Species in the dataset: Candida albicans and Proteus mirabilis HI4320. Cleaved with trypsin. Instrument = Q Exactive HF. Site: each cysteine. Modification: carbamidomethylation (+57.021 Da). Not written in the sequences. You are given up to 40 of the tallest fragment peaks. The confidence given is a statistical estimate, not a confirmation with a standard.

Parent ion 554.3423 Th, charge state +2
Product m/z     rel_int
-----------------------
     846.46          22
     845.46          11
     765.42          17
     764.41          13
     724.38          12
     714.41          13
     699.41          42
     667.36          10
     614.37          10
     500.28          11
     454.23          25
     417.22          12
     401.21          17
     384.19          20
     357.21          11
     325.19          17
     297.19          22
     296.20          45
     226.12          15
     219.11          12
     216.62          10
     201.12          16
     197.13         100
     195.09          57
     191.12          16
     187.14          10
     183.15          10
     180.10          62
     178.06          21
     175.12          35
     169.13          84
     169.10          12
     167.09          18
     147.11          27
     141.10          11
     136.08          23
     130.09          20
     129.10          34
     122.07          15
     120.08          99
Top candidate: PVVIPAGVEVK
Confidence: medium, 75%
Marked peaks:
197.13: b2
169.13: a2
296.20: b3
699.41: y7
129.10: y1-H2O
147.11: y1
454.23: internal PAGVE
130.09: y1-NH3
325.19: internal PAGV
226.12: internal PAG
357.21: y3-H2O